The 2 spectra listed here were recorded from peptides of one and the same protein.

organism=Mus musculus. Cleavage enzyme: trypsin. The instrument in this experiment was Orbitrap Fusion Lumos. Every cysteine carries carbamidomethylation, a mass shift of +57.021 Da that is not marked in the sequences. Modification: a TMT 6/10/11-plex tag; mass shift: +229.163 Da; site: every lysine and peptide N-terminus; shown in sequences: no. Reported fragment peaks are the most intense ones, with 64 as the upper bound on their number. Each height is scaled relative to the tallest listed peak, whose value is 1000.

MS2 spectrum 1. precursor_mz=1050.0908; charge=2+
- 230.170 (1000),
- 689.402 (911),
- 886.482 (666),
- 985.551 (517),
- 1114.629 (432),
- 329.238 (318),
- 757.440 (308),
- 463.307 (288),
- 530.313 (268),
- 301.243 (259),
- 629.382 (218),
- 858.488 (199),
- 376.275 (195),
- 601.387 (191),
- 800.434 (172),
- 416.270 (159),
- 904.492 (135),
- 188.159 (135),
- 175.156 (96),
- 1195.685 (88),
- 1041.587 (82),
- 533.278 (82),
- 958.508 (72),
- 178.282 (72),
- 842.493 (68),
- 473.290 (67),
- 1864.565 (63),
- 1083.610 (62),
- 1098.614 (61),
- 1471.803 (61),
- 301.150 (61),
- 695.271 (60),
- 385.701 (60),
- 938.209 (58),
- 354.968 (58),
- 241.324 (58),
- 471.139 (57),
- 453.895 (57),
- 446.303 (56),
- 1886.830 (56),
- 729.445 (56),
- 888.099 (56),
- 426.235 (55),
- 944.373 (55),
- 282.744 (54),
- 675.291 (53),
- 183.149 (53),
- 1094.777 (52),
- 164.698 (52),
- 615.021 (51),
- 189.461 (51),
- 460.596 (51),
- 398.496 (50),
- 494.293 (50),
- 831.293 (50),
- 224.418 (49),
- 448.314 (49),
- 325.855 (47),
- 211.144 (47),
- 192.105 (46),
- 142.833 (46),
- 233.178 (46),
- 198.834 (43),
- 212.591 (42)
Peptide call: VSGGVQEVPLSQPESK - confident, 99%
Peak annotations:
183.149: int PL-CO
211.144: int PL
230.170: tag ion
301.150: int SGGV
301.243: a1
329.238: b1
376.275: y1
416.270: b2
426.235: int PLSQ
463.307: y2
473.290: b3
530.313: b4
601.387: a5
629.382: b5
689.402: y4
729.445: a6
757.440: b6
800.434: y5-NH3
858.488: a7
886.482: b7
904.492: y6
985.551: b8
1114.629: y8
1195.685: b10

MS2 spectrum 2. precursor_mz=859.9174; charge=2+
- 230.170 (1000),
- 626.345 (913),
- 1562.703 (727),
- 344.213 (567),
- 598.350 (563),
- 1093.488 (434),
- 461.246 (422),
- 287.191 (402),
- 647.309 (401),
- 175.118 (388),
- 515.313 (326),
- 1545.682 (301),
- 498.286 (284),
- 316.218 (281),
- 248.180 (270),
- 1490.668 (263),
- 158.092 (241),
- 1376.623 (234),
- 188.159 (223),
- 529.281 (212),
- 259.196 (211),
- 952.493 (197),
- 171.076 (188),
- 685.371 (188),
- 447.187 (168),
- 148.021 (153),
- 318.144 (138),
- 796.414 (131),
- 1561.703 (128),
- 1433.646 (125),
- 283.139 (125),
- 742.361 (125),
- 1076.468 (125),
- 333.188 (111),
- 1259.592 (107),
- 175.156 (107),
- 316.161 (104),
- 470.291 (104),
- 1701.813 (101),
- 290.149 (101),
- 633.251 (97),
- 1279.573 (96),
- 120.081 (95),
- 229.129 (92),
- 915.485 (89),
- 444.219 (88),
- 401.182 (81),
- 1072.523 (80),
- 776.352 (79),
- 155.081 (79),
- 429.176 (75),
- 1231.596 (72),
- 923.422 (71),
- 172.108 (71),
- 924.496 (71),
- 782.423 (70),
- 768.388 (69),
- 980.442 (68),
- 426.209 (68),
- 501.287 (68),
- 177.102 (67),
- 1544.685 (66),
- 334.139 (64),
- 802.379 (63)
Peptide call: GGPGQP[Oxidation]GFEGEQGTR - probable, 90%
Peak annotations:
120.081: imm. F
155.081: int GP
158.092: y1-NH3
171.076: int P[Oxidation]G
175.118: y1
230.170: tag ion
259.196: a1
283.139: int PGQ
287.191: b1
316.161: y3-NH3
316.218: a2
318.144: int P[Oxidation]GF
333.188: y3
334.139: int GFE
344.213: b2
444.219: y4-NH3
447.187: int P[Oxidation]GFE
461.246: y4
470.291: a4
498.286: b4
598.350: a5
626.345: b5
633.251: int P[Oxidation]GFEGE
647.309: y6
776.352: y7
796.414: b7
923.422: y8
980.442: y9
1072.523: b9
1076.468: y10-NH3
1093.488: y10

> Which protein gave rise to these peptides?
Collagen alpha-3(VI) chain (Col6a3, E9PWQ3).